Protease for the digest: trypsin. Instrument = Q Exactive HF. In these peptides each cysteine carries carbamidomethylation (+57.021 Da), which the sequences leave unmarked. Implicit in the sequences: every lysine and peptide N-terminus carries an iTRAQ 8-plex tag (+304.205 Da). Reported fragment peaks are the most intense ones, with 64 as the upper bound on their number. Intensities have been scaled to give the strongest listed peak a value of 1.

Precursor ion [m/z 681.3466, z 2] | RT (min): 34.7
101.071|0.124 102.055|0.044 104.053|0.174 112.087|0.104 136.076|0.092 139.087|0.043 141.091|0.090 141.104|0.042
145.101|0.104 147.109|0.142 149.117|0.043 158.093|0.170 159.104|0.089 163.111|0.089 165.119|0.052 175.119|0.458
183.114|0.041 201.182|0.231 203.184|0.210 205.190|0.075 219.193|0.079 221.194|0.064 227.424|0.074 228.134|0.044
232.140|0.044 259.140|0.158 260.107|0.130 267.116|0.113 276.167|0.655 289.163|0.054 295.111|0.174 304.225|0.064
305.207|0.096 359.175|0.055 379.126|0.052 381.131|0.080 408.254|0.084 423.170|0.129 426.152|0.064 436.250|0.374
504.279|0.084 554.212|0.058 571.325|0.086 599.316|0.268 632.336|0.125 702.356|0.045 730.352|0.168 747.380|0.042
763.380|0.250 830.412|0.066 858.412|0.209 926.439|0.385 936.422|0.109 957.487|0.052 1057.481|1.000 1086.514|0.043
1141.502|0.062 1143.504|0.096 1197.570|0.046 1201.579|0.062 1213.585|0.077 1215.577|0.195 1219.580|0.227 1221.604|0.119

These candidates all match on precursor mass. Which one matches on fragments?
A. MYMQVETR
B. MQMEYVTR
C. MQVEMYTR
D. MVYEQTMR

A; MYMQVETR.

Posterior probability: 0.99
Marked peaks: 276.167 [y2] | 175.119 [y1] | 926.439 [y7] | 436.250 [b1] | 599.316 [b2] | 763.380 [y6] | 858.412 [b4] | 295.111 [internal YM] | 104.053 [Imm-M] | 158.093 [y1-NH3] | 730.352 [b3] | 259.140 [y2-NH3] | 260.107 [internal MQ] | 423.170 [internal YMQ] | 632.336 [y5] | 101.071 [Imm-Q] | 267.116 [internal YM-CO] | 112.087 [Imm-R-NH3] | 136.076 [Imm-Y] | 571.325 [a2] | 504.279 [y4] | 408.254 [a1] | 359.175 [internal MQV] | 957.487 [b5] | 702.356 [a3] | 228.134 [internal QV] | 102.055 [Imm-E] | 1086.514 [b6]